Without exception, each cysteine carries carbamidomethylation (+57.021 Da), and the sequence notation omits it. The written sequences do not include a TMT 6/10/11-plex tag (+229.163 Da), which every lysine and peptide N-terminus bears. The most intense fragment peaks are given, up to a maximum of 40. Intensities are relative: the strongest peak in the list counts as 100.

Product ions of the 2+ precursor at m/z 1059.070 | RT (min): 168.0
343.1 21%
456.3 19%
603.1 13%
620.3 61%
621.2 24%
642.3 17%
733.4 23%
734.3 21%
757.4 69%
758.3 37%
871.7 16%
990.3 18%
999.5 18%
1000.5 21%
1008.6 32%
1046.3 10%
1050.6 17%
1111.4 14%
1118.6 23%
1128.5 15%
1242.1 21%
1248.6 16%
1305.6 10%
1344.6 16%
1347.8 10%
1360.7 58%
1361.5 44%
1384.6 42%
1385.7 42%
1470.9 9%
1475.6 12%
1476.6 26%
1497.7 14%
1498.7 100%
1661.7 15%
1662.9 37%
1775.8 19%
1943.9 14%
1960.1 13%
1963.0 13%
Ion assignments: y5 (620.3) | y6 +L (733.4) | y8 +QE (990.3) | y9 +Q (1118.6) | y11 +LE (1360.7) | y12 +D (1475.6) | y13 +W (1661.7) | b1 +L (343.1) | b2 +L (456.3) | b3 +W (642.3) | b4 +D (757.4) | b6 +LE (999.5) | b9 +QQE (1384.6) | b10 +L (1497.7) | y5 13C (621.2) | b4 13C (758.3) | y11 13C (1361.5) | b9 13C (1385.7)
Candidate: LLWDLEQQELPANYR (confident)
PTMs: only the fixed ones
Elemental formula: C94[13C]4H150N23[15N]O28
Matched intensity: 55%
Cleavages seen: 8 of 14
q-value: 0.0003
Protein match: Ras-interacting protein 1 (RASIP1, Q5U651)
Protein positions: 940-954
Species: Homo sapiens
Order not fixed by the main ion series: L5-E6, Q8-E9, P11-R15

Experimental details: The sample was obtained from Homo sapiens. Proteins were digested with trypsin. Recorded with CID fragmentation (instrument: Orbitrap Fusion). Expect fragment mass errors of up to 0.5 m/z.